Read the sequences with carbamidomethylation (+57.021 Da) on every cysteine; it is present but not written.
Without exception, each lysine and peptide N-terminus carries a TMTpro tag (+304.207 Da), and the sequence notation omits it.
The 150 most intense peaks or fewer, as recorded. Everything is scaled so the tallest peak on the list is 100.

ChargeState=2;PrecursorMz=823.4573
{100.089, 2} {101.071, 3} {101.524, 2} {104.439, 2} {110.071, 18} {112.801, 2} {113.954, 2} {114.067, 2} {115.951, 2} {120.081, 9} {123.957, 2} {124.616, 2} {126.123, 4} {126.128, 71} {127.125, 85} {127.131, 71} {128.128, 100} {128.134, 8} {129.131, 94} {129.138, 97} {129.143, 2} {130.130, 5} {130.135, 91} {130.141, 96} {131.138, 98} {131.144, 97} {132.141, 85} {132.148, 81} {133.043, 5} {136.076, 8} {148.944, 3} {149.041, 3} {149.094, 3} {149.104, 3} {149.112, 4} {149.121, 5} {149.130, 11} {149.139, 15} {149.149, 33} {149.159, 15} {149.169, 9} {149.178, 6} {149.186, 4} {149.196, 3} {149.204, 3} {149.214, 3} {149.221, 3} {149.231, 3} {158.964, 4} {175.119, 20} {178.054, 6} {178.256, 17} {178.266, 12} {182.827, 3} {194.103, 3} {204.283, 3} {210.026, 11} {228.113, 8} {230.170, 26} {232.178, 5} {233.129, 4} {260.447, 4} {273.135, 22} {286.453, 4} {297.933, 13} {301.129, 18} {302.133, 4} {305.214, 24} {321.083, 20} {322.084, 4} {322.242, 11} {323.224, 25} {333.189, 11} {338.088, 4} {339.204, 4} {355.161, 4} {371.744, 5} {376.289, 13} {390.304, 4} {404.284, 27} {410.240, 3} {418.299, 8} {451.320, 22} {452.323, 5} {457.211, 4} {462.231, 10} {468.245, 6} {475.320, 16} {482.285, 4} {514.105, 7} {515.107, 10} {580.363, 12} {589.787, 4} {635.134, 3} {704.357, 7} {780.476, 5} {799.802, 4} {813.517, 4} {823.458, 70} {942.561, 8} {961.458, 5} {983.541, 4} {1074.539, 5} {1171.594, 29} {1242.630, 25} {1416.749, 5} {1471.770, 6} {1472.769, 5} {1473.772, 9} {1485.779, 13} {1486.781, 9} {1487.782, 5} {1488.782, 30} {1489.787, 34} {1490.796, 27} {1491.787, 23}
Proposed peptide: VAPLGAELQ[Deamidated]ESAR
Assignment confidence: firm, 98%
Next best: n/a
Formula: C65[13C]7H121N17[15N]2O24; Calculated monoisotopic mass: 1644.9007 Da; Precursor error: -0.4 ppm; Matched intensity: 66%; Cleavages seen: 9 of 12; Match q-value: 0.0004; Protein's organism: Mus musculus; Precursor neutral mass: 1644.900 Da; Order taken from the database: G5-A6, L8-Q9, S11-A12
Peaks accounted for: 126.123 is tag reporter; 126.128 is tag reporter; 127.125 is tag reporter; 127.131 is tag reporter; 128.128 is tag reporter; 128.134 is tag reporter; 129.131 is tag reporter; 129.138 is tag reporter; 129.143 is tag reporter; 130.130 is tag reporter; 130.135 is tag reporter; 130.141 is tag reporter; 131.138 is tag reporter; 131.144 is tag reporter; 132.141 is tag reporter; 132.148 is tag reporter; 175.119 is y1; 305.214 is tag ion; 333.189 is y3; 339.204 is internal-APLG; 376.289 is a1; 404.284 is b1; 462.231 is y4; 468.245 is internal-PLGAE; 475.320 is b2; 704.357 is y6; 813.517 is b6; 823.458 is p^2; 942.561 is b7; 961.458 is y9; 1074.539 is y10; 1171.594 is y11; 1242.630 is y12

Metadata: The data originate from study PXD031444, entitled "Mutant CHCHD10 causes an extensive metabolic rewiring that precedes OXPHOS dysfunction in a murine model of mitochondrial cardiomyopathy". The sample derives from Mus musculus. The sample: material: heart. Proteolysis: trypsin. Peptides were fragmented with HCD and the spectra were recorded on Orbitrap Fusion Lumos.